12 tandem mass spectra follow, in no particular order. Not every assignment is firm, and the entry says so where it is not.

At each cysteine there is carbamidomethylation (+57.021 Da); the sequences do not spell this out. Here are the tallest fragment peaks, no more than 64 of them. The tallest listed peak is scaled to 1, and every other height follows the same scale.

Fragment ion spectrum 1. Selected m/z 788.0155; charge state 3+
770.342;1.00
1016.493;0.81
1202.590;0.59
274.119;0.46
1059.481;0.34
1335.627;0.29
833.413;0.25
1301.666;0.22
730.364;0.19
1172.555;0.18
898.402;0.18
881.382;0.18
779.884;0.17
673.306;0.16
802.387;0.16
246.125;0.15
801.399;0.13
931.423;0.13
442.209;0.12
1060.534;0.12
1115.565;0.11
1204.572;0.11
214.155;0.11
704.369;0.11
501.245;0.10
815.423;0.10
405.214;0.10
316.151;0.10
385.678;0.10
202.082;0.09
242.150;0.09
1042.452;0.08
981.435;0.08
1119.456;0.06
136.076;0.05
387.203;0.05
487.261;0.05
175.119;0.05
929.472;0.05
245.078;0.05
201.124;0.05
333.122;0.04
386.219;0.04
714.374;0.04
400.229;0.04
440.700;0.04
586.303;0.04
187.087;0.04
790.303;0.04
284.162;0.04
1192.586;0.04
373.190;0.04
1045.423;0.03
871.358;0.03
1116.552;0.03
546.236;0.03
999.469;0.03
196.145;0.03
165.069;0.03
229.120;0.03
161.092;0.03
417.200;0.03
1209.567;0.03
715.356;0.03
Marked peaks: a2 at 161.09 | y1 at 175.12 | b3-18 at 284.16 | internal SLD at 316.15 | y7^2 at 385.68 | y3 at 386.22 | b4 at 417.20 | y8-18^2 at 440.70 | y4 at 501.25 | b5 at 546.24 | y7 at 770.34 | b7 at 790.30 | b8-18 at 871.36 | y8-17 at 881.38 | y8 at 898.40 | y9-64 at 981.44 | y9 at 1045.42
Top candidate: TSLDEDEVSLDLM(+15.99)QPGDDNPR
Match probability: 90%
PTMs: oxidation on M13

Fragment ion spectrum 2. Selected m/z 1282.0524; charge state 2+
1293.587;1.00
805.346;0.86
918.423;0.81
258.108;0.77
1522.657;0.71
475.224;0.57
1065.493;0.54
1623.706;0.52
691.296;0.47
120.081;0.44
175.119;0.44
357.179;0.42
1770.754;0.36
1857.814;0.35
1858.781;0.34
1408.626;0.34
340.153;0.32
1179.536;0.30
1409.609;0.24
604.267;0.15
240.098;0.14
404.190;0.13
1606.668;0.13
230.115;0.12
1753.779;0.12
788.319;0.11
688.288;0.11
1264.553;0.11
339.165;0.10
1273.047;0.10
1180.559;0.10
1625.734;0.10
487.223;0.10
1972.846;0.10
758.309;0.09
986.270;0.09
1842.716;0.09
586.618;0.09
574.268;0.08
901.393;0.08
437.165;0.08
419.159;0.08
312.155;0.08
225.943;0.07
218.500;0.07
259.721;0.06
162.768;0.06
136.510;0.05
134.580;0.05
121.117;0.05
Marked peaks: imm(F) at 120.08 | y1 at 175.12 | a2 at 230.12 | b2-18 at 240.10 | b2 at 258.11 | b3-18 at 339.17 | b3-17 at 340.15 | b3 at 357.18 | y3 at 404.19 | internal FSDS at 437.17 | y4 at 475.22 | b4-17 at 487.22 | y5 at 604.27 | b6-18 at 688.29 | y6 at 691.30 | y7-17 at 788.32 | y7 at 805.35 | y8-17 at 901.39 | y8 at 918.42 | y9 at 1065.49 | y10 at 1179.54 | prec-18^2 at 1273.05 | y11 at 1293.59 | y12 at 1408.63 | y13 at 1522.66 | y14-17 at 1606.67 | y14 at 1623.71 | y15 at 1770.75 | y16 at 1857.81 | y17 at 1972.85
Top candidate: QEVFSDSFTNDNNFLNSEANDR
Match probability: 99%
PTMs: none | Protein match: Eukaryotic translation initiation factor 4 gamma 3 isoform X1 (LOC113495640, A0A7E5VPR5) | Protein positions: 342-363 | Taxon: Trichoplusia ni

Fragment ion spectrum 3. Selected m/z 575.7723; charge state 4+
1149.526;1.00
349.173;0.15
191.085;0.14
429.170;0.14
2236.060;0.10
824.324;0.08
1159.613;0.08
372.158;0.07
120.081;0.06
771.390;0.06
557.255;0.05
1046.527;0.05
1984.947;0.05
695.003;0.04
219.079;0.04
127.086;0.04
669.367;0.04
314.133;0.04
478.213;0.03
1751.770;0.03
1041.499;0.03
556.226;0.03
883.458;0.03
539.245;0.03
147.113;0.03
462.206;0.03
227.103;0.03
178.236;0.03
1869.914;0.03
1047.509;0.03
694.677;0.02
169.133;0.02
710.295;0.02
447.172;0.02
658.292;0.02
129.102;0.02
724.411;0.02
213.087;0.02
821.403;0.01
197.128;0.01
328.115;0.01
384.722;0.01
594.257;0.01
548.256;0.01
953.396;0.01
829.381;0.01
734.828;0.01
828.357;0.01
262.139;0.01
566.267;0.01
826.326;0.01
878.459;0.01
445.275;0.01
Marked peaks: y1-18 at 129.10 | y1 at 147.11 | a2 at 191.09 | b2 at 219.08 | internal PDD at 328.12 | y7^2 at 384.72 | y4 at 445.28 | internal PDDLD at 556.23 | y6 at 669.37 | y18^3 at 694.68 | b7-64 at 710.30 | y14^2 at 821.40 | y8 at 883.46 | y18^2 at 1041.50 | y9 at 1046.53 | y10 at 1159.61 | y16 at 1869.91 | y17 at 1984.95
Top candidate: M(+15.99)APDDLDMHVIYDVSHNIAK
Match probability: 99%
PTMs: oxidation on M1

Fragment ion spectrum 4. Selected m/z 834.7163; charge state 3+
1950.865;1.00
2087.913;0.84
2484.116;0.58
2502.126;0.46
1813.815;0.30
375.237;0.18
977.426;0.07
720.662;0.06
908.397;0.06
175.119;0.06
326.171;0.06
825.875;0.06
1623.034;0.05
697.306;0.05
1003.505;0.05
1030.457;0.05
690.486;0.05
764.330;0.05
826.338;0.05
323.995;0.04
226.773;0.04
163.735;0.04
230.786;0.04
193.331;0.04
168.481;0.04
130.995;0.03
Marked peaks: y1 at 175.12 | b3-18 at 326.17 | y3 at 375.24 | y13^2 at 825.88 | y14 at 1813.82 | y15 at 1950.87 | y16 at 2087.91 | prec at 2502.13
Top candidate: ETLAHHYEREEECLTNDLSR
Match probability: 90%
PTMs: only the fixed ones

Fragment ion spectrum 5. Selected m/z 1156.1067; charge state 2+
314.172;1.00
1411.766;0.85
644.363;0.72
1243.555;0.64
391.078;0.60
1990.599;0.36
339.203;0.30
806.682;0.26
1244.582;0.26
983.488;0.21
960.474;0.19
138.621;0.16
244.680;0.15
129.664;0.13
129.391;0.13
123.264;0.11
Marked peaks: b3 at 314.17 | internal PQI at 339.20 | y6 at 644.36 | y9 at 960.47 | y13 at 1411.77
Top candidate: LAELVENMPQILANMPEIASK
Match probability: 60%

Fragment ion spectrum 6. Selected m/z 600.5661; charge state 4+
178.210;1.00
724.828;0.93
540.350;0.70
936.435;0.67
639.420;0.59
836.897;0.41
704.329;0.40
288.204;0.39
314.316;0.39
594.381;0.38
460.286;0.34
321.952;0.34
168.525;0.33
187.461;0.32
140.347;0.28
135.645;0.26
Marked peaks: b5 at 540.35 | b6 at 639.42 | y12^2 at 724.83 | y14-17^2 at 836.90
Top candidate: KLNALVAQISQSQM(+15.99)ELVDHMK
Match probability: 35%
Lower-ranked matches: KLNALVAQISQSQMELVDHM(+15.99)K (20%)
The doubt is over which residue is modified.

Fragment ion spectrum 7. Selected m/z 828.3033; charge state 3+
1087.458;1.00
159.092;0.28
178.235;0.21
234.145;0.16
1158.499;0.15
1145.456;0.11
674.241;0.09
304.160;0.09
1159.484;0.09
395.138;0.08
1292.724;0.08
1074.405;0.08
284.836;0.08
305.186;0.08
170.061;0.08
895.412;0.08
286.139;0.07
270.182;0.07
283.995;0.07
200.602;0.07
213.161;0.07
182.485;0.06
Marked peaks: imm(W) at 159.09 | y2 at 234.15 | y3 at 305.19 | b5 at 674.24 | y9 at 1074.41 | y10 at 1145.46
Top candidate: WQDEDESGDEM(+15.99)ADM(+15.99)NDMFASK
Match probability: 45%
Lower-ranked matches: WQDEDESGDEM(+15.99)ADMNDM(+15.99)FASK (40%)
The doubt is over which residue is modified.
Protein match: Uncharacterized protein CG16817-like (LOC113492686, A0A7E5VCR1) | Protein positions: 112-132 | Taxon: Trichoplusia ni

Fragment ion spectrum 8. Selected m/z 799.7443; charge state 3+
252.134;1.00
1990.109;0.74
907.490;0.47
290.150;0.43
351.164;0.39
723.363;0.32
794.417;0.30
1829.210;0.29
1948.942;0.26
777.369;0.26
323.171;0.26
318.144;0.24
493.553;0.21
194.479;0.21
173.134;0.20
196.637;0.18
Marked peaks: a3 at 252.13 | a4 at 323.17 | b4 at 351.16 | y6 at 723.36 | y7-17 at 777.37 | y7 at 794.42 | y8 at 907.49
Top candidate: (-17.03)-QPAAPSIPESITSEVIAEAYNVK
Match probability: 60%

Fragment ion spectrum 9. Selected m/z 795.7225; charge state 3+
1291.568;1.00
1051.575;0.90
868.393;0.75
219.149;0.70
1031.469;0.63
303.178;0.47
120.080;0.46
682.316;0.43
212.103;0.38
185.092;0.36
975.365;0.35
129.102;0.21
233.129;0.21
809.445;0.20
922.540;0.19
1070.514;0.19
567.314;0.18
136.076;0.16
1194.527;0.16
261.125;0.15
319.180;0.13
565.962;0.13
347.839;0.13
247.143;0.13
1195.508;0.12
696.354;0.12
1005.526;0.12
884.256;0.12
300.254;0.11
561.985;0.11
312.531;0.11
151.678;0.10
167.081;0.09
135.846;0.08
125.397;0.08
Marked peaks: imm(F) at 120.08 | y1-18 at 129.10 | imm(Y) at 136.08 | a2 at 219.15 | b2 at 247.14 | y4 at 567.31 | y5 at 696.35 | y6 at 809.45 | y7 at 922.54 | y8 at 1051.58
Top candidate: FVPNQTEEM(+15.99)EIEILEEYKK
Match probability: 90%
PTMs: oxidation on M9

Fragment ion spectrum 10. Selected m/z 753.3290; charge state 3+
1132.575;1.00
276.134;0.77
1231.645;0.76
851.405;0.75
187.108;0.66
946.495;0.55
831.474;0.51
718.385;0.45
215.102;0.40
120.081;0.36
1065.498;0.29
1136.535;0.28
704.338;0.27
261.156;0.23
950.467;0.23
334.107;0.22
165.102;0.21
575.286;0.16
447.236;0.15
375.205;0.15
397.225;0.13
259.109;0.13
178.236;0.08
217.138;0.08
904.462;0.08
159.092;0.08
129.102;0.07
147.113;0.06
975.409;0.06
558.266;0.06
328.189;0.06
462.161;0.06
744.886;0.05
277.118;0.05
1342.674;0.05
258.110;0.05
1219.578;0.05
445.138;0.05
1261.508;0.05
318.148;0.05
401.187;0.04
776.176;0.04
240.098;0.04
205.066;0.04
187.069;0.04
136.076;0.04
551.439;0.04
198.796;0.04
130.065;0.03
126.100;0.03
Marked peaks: imm(F) at 120.08 | y1-18 at 129.10 | y1 at 147.11 | imm(W) at 159.09 | a2 at 187.11 | internal GM(+15.99) at 205.07 | b2 at 215.10 | internal EQ-18 at 240.10 | internal EQ at 258.11 | internal FE-18 at 259.11 | y2 at 261.16 | internal FE at 277.12 | internal LGM(+15.99) at 318.15 | b3 at 328.19 | internal GM(+15.99)E at 334.11 | y3 at 447.24 | y4-17 at 558.27 | y4 at 575.29 | y5 at 704.34 | y6 at 851.41 | y7 at 950.47 | b9 at 975.41 | y8 at 1065.50 | y9 at 1136.54 | y10-64 at 1219.58
Top candidate: DVLGM(+15.99)EQGEM(+15.99)ADVFEQWNK
Match probability: 99%
PTMs: oxidation on M5 and oxidation on M10 | Protein match: phosphogluconate dehydrogenase (NADP(+)-dependent, decarboxylating) (L7QVN5) | Protein positions: 11-29 | Taxon: Trichoplusia ni

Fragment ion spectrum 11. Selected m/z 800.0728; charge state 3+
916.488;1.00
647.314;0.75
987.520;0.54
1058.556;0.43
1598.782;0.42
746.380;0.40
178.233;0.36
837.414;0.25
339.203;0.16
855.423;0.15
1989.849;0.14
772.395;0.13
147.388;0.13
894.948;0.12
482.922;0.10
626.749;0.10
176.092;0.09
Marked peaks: internal PIQ at 339.20 | y6 at 647.31 | y7 at 746.38 | y15^2 at 772.40 | b9-18 at 837.41 | b9 at 855.42 | y9 at 916.49 | y10 at 987.52 | y11 at 1058.56
Top candidate: GLGLDENGVPIQM(+15.99)AAGLVGQESAR
Match probability: 90%
PTMs: oxidation on M13

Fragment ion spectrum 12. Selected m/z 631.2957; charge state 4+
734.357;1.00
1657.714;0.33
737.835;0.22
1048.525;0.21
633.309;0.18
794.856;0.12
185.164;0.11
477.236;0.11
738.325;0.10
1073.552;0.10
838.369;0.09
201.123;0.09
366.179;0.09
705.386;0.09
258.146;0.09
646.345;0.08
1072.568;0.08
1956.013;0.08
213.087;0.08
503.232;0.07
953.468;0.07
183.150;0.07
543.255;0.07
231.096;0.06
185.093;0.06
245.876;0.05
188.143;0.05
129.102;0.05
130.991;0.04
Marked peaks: y1-18 at 129.10 | a2 at 201.12 | y2-18 at 258.15 | b3 at 366.18 | b8^2 at 477.24 | b4 at 503.23 | y5 at 633.31 | y6 at 734.36 | b12^2 at 737.84 | b13^2 at 794.86 | b14^2 at 838.37 | b8 at 953.47 | y9 at 1048.53 | b14-18 at 1657.71
Top candidate: DIHHALEHMFQDNSITEEVEK
Match probability: 90%
PTMs: none

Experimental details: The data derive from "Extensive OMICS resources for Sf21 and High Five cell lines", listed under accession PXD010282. Organisms in this study: Spodoptera frugiperda and Trichoplusia ni. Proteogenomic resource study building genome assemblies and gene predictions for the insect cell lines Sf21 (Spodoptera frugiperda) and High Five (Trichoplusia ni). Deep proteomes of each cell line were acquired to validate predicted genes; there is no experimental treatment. Proteins were subjected to digestion with trypsin. Note that fragments of known charge are reported as if singly charged.